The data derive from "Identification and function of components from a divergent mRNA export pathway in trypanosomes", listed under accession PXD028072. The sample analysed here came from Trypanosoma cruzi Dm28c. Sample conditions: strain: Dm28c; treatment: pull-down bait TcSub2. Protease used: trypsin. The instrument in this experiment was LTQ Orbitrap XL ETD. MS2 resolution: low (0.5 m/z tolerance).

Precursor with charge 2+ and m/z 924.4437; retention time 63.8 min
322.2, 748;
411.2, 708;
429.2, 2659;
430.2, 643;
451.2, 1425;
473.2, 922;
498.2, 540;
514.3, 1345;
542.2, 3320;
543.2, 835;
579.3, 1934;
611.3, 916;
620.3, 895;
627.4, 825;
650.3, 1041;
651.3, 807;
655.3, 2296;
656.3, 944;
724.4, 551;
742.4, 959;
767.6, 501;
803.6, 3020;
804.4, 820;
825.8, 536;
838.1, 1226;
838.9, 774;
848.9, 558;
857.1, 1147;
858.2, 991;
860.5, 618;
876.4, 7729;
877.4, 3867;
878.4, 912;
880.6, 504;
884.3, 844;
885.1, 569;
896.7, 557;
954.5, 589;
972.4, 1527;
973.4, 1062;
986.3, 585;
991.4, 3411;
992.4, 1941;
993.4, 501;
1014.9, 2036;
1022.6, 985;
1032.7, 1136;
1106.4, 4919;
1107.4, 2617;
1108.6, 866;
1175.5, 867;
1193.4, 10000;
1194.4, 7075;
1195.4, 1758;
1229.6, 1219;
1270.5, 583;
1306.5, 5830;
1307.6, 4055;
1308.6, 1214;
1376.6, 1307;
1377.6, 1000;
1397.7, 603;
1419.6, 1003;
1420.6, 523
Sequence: IEWILSDDPEAQEFR
Certainty: 0.99
Not ruled out: none
Modified residues: none; Calculated mass: 1846.8737 Da; Precursor error: -0.5 ppm; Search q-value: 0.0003; Source protein: Branchpoint-bridging protein (TCDM_02938, V5B558); Protein positions: 237-251; Organism: Trypanosoma cruzi
Identified fragments: 1193.4 is y10+; 876.4 is y7+; 1194.4 is y10+ M+1; 1306.5 is y11+; 1106.4 is y9+; 1307.6 is y11+ M+1; 877.4 is y7+ M+1; 991.4 is y8+; 542.2 is b4+; 803.6 is y13++; 429.2 is b3+; 1107.4 is y9+ M+1; 655.3 is b5+; 992.4 is y8+ M+1; 579.3 is y4+; 972.4 is b8+; 451.2 is y3+; 514.3 is a4+; 650.3 is y5+; 1419.6 is y12+; 742.4 is b6+; 656.3 is b5+ M+1; 1175.5 is y10-H2O+; 543.2 is b4+ M+1; 627.4 is a5+; 322.2 is y2+; 411.2 is b3-H2O+; 430.2 is b3+ M+1; 1397.7 is b12+; 954.5 is b8-H2O+; 724.4 is b6-H2O+; 1420.6 is y12+ M+1